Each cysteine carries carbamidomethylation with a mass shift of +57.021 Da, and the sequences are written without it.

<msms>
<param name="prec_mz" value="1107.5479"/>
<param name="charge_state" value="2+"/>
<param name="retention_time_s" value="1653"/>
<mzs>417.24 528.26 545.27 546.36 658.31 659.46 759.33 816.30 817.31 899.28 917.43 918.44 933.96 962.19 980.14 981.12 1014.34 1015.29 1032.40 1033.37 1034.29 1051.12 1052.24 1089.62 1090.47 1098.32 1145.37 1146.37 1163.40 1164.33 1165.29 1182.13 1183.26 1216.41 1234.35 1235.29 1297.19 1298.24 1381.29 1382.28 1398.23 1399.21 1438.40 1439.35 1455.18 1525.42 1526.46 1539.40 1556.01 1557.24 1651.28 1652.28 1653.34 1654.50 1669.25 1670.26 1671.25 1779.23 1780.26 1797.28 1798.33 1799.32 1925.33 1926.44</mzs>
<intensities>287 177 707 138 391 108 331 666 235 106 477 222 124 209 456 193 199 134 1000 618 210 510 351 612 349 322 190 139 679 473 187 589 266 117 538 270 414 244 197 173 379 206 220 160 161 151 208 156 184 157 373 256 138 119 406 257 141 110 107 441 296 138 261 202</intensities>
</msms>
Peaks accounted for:
417.24	y4
528.26	y5-NH3
545.27	y5
546.36	y5 isotope
658.31	y6
659.46	y6 isotope
759.33	y7
816.30	y8
817.31	y8 isotope
899.28	y9-H2O
917.43	y9
918.44	y9 isotope
933.96	y18^2
962.19	b9-H2O
980.14	b9
981.12	b9 isotope
1014.34	y10-H2O
1015.29	y10-H2O isotope
1032.40	y10
1033.37	y10 isotope
1098.32	precursor-H2O^2
1145.37	y11-H2O
1146.37	y11-H2O isotope
1163.40	y11
1164.33	y11 isotope
1216.41	y12-H2O
1234.35	y12
1235.29	y12 isotope
1381.29	y13
1382.28	y13 isotope
1438.40	y14
1439.35	y14 isotope
1525.42	y15
ID: SLFVLESGFAMDTGTLQQGGR
Assignment confidence: 0.99
Close rivals: none
PTMs: none; Error: +1.2 ppm; Backbone bonds with an ion: 13 of 20; Protein match: Porin (DEE74_21220, A0A2P4REU3); Position in protein: 84-104; Observed mass: 2213.081 Da

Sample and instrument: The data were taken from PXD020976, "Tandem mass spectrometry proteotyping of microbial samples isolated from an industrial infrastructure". The proteins underwent trypsin digestion. The instrument in this experiment was LTQ Orbitrap. Fragment masses are of low resolution, good to about 0.5 m/z.